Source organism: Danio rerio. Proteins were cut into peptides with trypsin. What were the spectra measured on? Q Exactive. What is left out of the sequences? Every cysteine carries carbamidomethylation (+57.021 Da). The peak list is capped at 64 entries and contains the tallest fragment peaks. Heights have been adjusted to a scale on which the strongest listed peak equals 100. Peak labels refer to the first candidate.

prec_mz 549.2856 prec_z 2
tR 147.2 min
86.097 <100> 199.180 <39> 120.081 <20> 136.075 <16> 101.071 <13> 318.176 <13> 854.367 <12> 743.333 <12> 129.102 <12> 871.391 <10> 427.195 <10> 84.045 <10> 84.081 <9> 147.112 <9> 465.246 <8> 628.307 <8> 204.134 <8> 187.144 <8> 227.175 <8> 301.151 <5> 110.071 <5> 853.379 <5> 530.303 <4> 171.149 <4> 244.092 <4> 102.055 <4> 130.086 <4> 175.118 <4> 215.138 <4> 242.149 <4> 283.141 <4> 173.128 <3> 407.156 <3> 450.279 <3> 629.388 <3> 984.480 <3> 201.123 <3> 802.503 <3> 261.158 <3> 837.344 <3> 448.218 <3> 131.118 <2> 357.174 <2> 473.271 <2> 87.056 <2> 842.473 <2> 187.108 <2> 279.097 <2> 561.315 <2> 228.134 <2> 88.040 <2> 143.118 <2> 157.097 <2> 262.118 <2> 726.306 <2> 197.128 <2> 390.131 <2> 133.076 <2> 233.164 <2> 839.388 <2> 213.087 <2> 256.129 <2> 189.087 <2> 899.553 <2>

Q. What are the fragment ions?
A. y1 = 147.112; y2 = 204.134; y3 = 318.176; y4 = 465.246; y5 = 628.307; y6 = 743.333; y7 = 871.391; y8 = 984.480; b2 = 227.175; y1-18 = 129.102; y1-17 = 130.086; y2-17 = 187.108; y3-17 = 301.151; y4-17 = 448.218; y6-17 = 726.306; y7-18 = 853.379; y7-17 = 854.367; y7-18(2+) = 427.195; a2 = 199.180; internal-LQ = 242.149; internal-QD = 244.092; internal-FN = 262.118; internal-DY = 279.097; internal-LQD = 357.174; internal-QDY = 407.156; immonium Q-17 = 84.045; immonium K-17 = 84.081; immonium L/I = 86.097; immonium N = 87.056; immonium D = 88.040; immonium Q = 101.071; immonium F = 120.081; immonium Y = 136.075

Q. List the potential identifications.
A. LLQDYFNGK
Chance of being right: 0.99

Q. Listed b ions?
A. b2.

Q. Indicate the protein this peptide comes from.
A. Heat shock cognate 71 kDa protein (hspa8, Q90473), residues 349 to 357.

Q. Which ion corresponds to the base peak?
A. What appears at m/z 86.097 is immonium L/I, namely the immonium ion of leucine or isoleucine.